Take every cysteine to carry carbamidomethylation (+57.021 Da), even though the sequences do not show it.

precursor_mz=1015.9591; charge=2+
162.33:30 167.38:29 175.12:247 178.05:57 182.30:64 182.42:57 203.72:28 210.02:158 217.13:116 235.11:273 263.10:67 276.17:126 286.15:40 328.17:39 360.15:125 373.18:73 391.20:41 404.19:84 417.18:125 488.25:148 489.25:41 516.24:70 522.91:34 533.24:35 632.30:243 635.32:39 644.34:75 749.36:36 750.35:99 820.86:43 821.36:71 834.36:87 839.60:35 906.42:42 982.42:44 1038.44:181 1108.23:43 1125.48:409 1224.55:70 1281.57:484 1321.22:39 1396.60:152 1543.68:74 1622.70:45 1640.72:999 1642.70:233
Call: DFKPFDGVSGFSDVENDR, probability 0.99
Formula: C89H127N23O32; Theoretical neutral mass: 2029.9017 Da; Mass error: +0.9 ppm; Intensity explained: 79%; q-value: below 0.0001; Species: Leishmania tarentolae; Precursor neutral mass: 2029.904 Da; Residues the ladder does not order: D1-F2, G10-F11, S12-D13, N16-D17
Fragment assignments:
mz,ion
175.12,y1+
404.19,y3+
533.24,y4+
632.30,y5+
834.36,y7+
1038.44,y9+
1125.48,y10+
1224.55,y11+
1281.57,y12+
1396.60,y13+
1543.68,y14+
1640.72,y15+
820.86,y15++
263.10,b2+
391.20,b3+
488.25,b4+
635.32,b5+
750.35,b6+
906.42,b8+
1622.70,y15-H2O+
373.18,b3-H2O+
235.11,a2+
276.17,int(FK)
360.15,int(PFD)
417.18,int(PFDG)
516.24,int(PFDGV)
821.36,y15++ isotope

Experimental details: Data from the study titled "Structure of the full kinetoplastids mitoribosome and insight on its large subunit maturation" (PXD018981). Species listed for the study: Leishmania tarentolae and Trypanosoma cruzi cruzi. Protease for the digest: trypsin. MS/MS on Q Exactive, fragmentation by HCD.